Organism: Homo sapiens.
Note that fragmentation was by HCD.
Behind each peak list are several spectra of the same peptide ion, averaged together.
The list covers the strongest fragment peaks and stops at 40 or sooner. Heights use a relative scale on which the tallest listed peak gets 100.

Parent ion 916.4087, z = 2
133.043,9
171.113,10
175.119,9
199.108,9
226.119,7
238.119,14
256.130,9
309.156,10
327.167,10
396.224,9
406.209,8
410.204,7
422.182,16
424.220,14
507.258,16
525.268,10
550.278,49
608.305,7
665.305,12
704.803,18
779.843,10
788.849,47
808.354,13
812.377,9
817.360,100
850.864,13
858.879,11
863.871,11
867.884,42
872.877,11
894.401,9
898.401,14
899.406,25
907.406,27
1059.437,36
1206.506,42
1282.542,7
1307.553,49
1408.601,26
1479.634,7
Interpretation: PTGPATTFC[Carbamidomethyl]SFDKSC[Carbamidomethyl]R (prob. 0.99)
Formula: C77H118N22O26S2
Explained intensity: 90%
Bond coverage: 14 of 15
Protein's organism: Homo sapiens
Stretches of unproven order: S14-C15
Peaks accounted for: 133.043 = imm(C(cam)), 171.113 = a2, 175.119 = y1, 199.108 = b2, 226.119 = internal GPA, 238.119 = b3-H2O, 256.130 = b3, 327.167 = internal TGPA, 396.224 = a5, 406.209 = b5-H2O, 422.182 = y3, 424.220 = b5, 507.258 = b6-H2O, 525.268 = b6, 550.278 = y4, 608.305 = b7-H2O, 665.305 = y5, 704.803 = y11++, 779.843 = y13-H2O++, 788.849 = y13++, 808.354 = y14-H2O++, 812.377 = y6, 817.360 = y14++, 858.879 = y15-H2O++, 867.884 = y15++, 899.406 = y7, 907.406 = parent-H2O++, 1059.437 = y8, 1206.506 = y9, 1282.542 = b12, 1307.553 = y10, 1408.601 = y11, 1479.634 = y12